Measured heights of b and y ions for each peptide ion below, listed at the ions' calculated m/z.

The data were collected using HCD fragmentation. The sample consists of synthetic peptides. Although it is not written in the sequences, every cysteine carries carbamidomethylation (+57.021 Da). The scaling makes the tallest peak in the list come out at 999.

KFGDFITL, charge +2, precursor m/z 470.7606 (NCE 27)
132.102 [609] "y1"
233.150 [999] "y2"
405.213 [140] "b7^2"
448.219 [120] "b4"
595.287 [440] "b5"
708.372 [919] "b6"
809.419 [400] "b7"

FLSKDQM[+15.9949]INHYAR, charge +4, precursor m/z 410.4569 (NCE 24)
175.119 [40] "y1"
246.156 [40] "y2"
261.160 [60] "b2"
273.643 [50] "y4^2"
409.219 [90] "y3"
410.869 [50] "b10^3"
431.212 [100] "y10^3"
460.223 [999] "y11^3"
460.724 [20] "y7^2"
497.917 [450] "y12^3"
524.753 [20] "y8^2"
546.278 [60] "y4"
582.267 [340] "y9^2"
646.314 [70] "y10^2"
660.321 [50] "y5"
689.830 [100] "y11^2"
773.405 [20] "y6"
920.441 [10] "y7"

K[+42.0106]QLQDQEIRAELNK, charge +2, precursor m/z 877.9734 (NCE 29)
147.113 [210] "y1"
261.156 [400] "y2"
299.171 [999] "b2"
374.240 [200] "y3"
412.255 [370] "b3"
540.314 [180] "b4"
574.320 [60] "y5"
655.341 [210] "b5"
672.349 [40] "y11^2"
691.357 [210] "b11^2"
728.891 [380] "y12^2"
730.421 [240] "y6"
747.899 [140] "b12^2"
792.921 [120] "y13^2"
804.921 [150] "b13^2"
843.505 [210] "y7"
912.442 [60] "b7"
972.547 [110] "y8"
1025.526 [40] "b8"
1100.606 [390] "y9"
1181.627 [60] "b9"
1215.633 [559] "y10"
1252.664 [40] "b10"
1343.691 [430] "y11"
1381.707 [300] "b11"
1456.775 [629] "y12"
1494.791 [200] "b12"
1608.834 [40] "b13"

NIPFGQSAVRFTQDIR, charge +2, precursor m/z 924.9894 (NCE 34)
175.119 [180] "y1"
228.134 [40] "b2"
288.203 [999] "y2"
325.187 [10] "b3"
632.336 [20] "y5"
779.405 [30] "y6"
811.426 [90] "y14^2"
1070.574 [10] "b10"
1318.690 [20] "b12"
1561.776 [350] "b14"
1621.844 [10] "y14"

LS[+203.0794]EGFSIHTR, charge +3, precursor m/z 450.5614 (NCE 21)
175.119 [80] "y1"
276.167 [210] "y2"
380.709 [20] "y6^2"
409.219 [270] "y7^2"
413.226 [340] "y3"
473.741 [999] "y8^2"
526.310 [190] "y4"
613.342 [609] "y5"
760.410 [220] "y6"
817.432 [589] "y7"
946.474 [420] "y8"